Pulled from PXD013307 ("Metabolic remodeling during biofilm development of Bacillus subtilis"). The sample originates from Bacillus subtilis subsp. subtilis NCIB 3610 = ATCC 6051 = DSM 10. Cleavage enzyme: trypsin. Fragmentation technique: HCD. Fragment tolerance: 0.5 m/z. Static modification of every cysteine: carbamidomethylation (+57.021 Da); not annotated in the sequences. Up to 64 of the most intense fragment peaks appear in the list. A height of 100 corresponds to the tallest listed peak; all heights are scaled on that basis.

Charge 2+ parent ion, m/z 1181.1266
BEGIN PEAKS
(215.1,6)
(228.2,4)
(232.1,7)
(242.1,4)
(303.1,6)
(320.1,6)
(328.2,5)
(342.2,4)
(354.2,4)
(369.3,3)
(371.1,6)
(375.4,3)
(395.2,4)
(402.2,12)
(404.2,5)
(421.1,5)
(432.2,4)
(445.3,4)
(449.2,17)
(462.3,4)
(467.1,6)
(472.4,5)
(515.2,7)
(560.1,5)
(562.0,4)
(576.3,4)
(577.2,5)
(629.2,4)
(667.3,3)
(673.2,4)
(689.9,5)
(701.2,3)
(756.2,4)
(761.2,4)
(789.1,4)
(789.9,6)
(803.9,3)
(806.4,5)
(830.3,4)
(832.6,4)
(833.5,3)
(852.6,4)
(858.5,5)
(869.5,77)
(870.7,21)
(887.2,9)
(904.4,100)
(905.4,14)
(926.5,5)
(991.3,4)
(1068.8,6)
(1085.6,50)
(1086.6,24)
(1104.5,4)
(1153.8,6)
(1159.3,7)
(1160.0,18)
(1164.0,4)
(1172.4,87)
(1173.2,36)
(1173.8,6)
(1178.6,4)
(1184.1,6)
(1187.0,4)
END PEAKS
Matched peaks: 232.1 (y2 +GR), 402.2 (y4 +GI), 515.2 (y5 +L), 869.5 (y8 +IQL), 1085.6 (y10 +TD), 320.1 (b2 +RY), 449.2 (b3 +E), 577.2 (b4 +Q), 904.4 (b7 +LVD), 991.3 (b8 +S), 1104.5 (b9 +L), 215.1 (y2-NH3), 328.2 (y3-NH3), 303.1 (b2-NH3), 432.2 (b3-NH3), 560.1 (b4-NH3), 887.2 (b7-NH3), 421.1 (a3), 1172.4 (p-H2O^2), 870.7 (y8 13C), 905.4 (b7 13C)
Proposed sequence: RYEQLVDSLGDTDIQLLGIGR
Confidence in the match: confident, 99%
Alternative assignments: none found
Elemental formula: C102H169N29O35
Mass error: +2.1 ppm
Matched intensity: 64%
Bonds covered: 11 of 20
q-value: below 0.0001
Protein match: Glucosamine-6-phosphate deaminase 1 (nagB, O35000)
Residues: 115-135
Species: Bacillus subtilis
Measured neutral mass: 2360.239 Da